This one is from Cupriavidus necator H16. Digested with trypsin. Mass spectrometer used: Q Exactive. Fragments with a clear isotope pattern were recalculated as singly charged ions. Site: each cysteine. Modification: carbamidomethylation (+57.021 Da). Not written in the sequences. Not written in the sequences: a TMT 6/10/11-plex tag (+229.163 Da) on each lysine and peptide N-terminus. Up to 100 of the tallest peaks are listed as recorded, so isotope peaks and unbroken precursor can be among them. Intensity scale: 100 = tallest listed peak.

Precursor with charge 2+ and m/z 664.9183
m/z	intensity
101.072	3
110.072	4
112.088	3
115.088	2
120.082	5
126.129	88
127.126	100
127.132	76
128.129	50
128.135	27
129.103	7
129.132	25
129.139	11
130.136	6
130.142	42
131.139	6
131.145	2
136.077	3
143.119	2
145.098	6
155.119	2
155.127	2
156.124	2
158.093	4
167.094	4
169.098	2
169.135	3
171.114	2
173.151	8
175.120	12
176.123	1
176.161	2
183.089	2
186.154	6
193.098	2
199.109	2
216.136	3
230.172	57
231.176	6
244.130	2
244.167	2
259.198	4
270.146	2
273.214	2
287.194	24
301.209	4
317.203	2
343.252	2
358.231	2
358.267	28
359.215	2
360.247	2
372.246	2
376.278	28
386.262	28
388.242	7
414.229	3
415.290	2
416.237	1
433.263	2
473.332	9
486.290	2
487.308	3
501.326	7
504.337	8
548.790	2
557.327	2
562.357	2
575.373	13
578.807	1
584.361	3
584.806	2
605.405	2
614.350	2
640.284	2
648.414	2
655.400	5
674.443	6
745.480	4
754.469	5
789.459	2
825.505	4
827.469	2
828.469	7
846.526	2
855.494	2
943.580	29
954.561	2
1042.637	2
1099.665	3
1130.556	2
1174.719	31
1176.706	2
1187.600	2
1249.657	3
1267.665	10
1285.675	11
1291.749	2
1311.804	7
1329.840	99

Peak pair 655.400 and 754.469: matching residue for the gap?
A difference of 99.069 is observed; it matches valine (V), residue mass 99.068.

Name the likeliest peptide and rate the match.
1. GVPTAVAQK 99%

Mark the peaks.
y1+ = 376.278, y2+ = 504.337, y3+ = 575.373, y4+ = 674.443, y5+ = 745.480, y6+ = 846.526, y7+ = 943.580, b1+ = 287.194, b2+ = 386.262, b4+ = 584.361, b5+ = 655.400, b6+ = 754.469, b7+ = 825.505, y2-NH3+ = 487.308, a1+ = 259.198, a2+ = 358.267, internal PTA = 270.146, imm Q = 101.072, cleaved tag = 230.172, reporter ion = 126.129, reporter ion = 127.126, reporter ion = 127.132, reporter ion = 128.129, reporter ion = 128.135, reporter ion = 129.132, reporter ion = 129.139, reporter ion = 130.136, reporter ion = 130.142, reporter ion = 131.139, reporter ion = 131.145, cleaved tag iso1 = 231.176

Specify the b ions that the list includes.
b1, b2, b4, b5, b6 and b7.